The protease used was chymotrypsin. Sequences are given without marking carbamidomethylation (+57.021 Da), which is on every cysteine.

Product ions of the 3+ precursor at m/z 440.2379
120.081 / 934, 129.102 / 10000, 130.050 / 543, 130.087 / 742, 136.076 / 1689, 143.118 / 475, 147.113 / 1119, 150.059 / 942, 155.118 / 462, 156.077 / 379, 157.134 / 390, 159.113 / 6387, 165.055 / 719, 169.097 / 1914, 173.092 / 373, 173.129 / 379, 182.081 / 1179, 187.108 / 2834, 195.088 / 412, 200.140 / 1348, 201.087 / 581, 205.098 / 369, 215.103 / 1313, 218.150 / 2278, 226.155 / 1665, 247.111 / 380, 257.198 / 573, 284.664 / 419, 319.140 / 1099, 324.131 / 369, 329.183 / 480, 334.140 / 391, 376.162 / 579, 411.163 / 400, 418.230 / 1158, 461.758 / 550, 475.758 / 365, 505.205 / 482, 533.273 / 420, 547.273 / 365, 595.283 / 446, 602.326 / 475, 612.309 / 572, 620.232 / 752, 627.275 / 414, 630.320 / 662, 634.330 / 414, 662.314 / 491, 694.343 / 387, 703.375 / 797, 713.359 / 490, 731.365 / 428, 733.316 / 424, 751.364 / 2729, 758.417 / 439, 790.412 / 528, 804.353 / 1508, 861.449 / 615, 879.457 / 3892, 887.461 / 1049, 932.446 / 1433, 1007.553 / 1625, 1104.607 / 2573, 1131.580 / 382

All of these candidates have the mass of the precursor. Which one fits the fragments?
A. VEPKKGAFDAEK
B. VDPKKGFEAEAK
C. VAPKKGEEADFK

Candidate B.

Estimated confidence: 99%
Fragment annotation:
| m/z | ion |
|---|---|
| 147.113 | y1 |
| 218.150 | y2 |
| 418.230 | y4 |
| 547.273 | y5 |
| 694.343 | y6 |
| 751.364 | y7 |
| 879.457 | y8 |
| 1007.553 | y9 |
| 1104.607 | y10 |
| 215.103 | b2 |
| 129.102 | y1-H2O |
| 130.087 | y1-NH3 |
| 200.140 | y2-H2O |
| 329.183 | y3-H2O |
| 861.449 | y8-H2O |
| 187.108 | a2 |
| 334.140 | internal GFE |
| 120.081 | imm(F) |